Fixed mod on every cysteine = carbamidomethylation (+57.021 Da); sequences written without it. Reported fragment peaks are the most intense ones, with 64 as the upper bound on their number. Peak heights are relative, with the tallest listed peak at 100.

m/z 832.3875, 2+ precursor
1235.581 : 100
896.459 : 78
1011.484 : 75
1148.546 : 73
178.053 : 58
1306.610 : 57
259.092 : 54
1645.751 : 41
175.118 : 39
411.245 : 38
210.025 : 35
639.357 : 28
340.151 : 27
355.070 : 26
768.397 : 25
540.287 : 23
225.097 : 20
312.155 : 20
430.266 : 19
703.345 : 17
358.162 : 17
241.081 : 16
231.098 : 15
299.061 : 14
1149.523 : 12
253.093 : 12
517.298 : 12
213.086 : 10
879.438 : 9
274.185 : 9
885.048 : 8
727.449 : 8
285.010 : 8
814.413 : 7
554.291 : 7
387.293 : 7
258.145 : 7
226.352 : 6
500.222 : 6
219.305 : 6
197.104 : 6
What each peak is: 175.118: y1, 274.185: y2, 411.245: y3, 540.287: y4, 639.357: y5, 768.397: y6, 896.459: y7, 1011.484: y8, 1148.546: y9, 1235.581: y10, 1306.610: y11, 703.345: y12++, 259.092: b2, 358.162: b3, 879.438: y7-NH3, 241.081: b2-H2O, 340.151: b3-H2O, 231.098: a2, 197.104: internal SH-CO, 225.097: internal SH, 253.093: internal HD, 258.145: internal VAS
Proposed sequence: EEVASHDQEVEHVR
ID confidence: 99%
Mods: none
Elemental formula: C68H106N22O27
Calculated monoisotopic mass: 1662.7598 Da
Intensity explained: 70%
Cleavages seen: 12 of 13
Protein match: Cingulin (Cgn, P59242)
Stretches of unproven order: none

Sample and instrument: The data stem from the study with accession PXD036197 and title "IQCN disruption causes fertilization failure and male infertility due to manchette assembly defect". Source organism: Mus musculus. Experimental condition: strain: C57BL/6J; material: testis; time: 8 weeks of age; extract: calmodulin immunoprecipitation eluate. Digest: trypsin. Analysis was carried out on Q Exactive HF. Charge deconvolution was applied to those fragments whose charge was readable.